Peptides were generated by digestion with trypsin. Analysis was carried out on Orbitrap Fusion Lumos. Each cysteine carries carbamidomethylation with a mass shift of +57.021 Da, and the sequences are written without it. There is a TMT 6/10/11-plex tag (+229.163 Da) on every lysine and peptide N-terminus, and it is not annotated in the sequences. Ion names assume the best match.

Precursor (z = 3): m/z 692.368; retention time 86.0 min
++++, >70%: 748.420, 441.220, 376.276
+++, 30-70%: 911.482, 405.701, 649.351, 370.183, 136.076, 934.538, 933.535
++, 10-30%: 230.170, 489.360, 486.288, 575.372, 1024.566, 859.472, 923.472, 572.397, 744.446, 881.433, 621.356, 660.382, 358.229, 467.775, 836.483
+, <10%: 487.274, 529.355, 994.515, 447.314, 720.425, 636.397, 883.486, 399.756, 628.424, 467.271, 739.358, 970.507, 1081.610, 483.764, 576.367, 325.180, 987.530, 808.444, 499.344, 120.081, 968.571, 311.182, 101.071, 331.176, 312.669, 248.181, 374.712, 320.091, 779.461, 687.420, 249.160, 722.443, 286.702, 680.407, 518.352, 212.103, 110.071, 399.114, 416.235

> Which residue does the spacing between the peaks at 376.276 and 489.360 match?
Subtraction gives 113.084, which matches the residue mass of leucine or isoleucine (L/I) (113.084).

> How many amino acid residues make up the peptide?
The peptide has 13 residues.

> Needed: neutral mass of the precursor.
Using (m/z − 1.00728) × 3, the mass is 2074.082 Da.

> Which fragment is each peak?
m/z 376.276: y(1)
m/z 489.360: y(2)
m/z 636.397: y(3)
m/z 808.444: y(5)
m/z 923.472: y(6)
m/z 358.229: b(1)
m/z 486.288: b(2)
m/z 649.351: b(3)
m/z 748.420: b(4)
m/z 911.482: b(5)
m/z 1024.566: b(6)
m/z 572.397: y(3)-CH4SO
m/z 687.420: y(4)-CH4SO
m/z 744.446: y(5)-CH4SO
m/z 859.472: y(6)-CH4SO
m/z 987.530: y(7)-CH4SO
m/z 621.356: a(3)
m/z 720.425: a(4)
m/z 883.486: a(5)
m/z 320.091: int GDM(ox)
m/z 101.071: imm(Q)
m/z 136.076: imm(Y)
m/z 230.170: whole tag

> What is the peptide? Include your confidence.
{"QQYVYLQDGDM(ox)IK": "near certain"}

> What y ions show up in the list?
y1, y2, y3, y5 and y6.

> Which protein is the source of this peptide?
Endoribonuclease LACTB2 (LACTB2, A0ABI7W6X0), residues 119 to 131.

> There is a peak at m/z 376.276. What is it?
m/z 376.276, ion y(1), the last residue (K), charge 1+.